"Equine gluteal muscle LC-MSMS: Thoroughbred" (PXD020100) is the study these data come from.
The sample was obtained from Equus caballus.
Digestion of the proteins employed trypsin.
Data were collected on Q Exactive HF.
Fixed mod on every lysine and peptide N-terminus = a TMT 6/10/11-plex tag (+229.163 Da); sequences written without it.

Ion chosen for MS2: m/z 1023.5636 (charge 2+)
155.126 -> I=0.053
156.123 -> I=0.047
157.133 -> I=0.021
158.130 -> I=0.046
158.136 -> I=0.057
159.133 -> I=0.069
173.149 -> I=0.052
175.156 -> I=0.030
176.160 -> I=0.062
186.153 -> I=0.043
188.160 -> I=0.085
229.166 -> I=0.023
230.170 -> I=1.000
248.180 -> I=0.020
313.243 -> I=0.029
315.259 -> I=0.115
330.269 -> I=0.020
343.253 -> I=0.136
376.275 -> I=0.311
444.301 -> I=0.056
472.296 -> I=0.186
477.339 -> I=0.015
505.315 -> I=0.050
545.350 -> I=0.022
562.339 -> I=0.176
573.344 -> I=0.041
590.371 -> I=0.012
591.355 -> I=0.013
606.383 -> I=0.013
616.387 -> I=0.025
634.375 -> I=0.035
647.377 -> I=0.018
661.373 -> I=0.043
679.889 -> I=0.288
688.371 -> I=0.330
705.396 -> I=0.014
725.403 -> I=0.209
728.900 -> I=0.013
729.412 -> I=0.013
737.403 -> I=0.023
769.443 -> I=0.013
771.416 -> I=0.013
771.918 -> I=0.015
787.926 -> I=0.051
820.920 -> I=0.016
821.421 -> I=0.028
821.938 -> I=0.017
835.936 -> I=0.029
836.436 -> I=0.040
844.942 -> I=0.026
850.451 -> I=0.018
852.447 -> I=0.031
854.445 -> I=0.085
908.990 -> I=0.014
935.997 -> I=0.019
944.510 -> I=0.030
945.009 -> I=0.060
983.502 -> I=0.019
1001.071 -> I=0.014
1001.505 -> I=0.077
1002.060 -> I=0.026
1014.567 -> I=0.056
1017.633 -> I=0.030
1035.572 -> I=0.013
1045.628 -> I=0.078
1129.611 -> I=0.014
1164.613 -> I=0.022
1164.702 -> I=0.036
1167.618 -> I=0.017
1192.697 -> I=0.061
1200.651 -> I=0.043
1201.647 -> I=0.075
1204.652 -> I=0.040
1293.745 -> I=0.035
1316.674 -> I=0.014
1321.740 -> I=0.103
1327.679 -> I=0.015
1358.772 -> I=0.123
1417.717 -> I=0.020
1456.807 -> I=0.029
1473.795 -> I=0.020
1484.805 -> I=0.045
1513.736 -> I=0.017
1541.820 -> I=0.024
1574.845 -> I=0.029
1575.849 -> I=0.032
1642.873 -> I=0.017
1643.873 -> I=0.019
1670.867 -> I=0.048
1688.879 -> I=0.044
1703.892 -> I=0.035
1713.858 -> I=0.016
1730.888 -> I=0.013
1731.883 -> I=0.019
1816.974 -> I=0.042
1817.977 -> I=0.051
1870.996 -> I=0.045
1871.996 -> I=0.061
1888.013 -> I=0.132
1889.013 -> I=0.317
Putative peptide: LETDKFEYGEK
Confidence: confident, 99%
Also possible: -
Cleavages seen: 10 of 10
Neutral mass: 2045.113 Da
Interpreted peaks: 230.170 intact tag, 315.259 a1, 343.253 b1, 376.275 y1, 444.301 a2, 472.296 b2, 505.315 y2, 545.350 a3, 562.339 y3, 573.344 b3, 634.375 internal-KFE, 661.373 b7++, 679.889 y7++, 688.371 b4, 725.403 y4, 737.403 y8++, 771.416 b9++, 771.918 b9++ M+1, 787.926 y9++, 835.936 b10++, 836.436 y5-H2O, 852.447 y10++, 854.445 y5, 983.502 y6-H2O, 1001.505 y6, 1014.567 p-H2O++, 1017.633 a5, 1045.628 b5, 1164.702 a6, 1192.697 b6, 1293.745 a7, 1321.740 b7, 1358.772 y7, 1456.807 a8, 1473.795 y8, 1484.805 b8, 1541.820 b9, 1574.845 y9, 1575.849 y9 M+1, 1642.873 a10, 1643.873 a10 M+1, 1670.867 b10, 1703.892 y10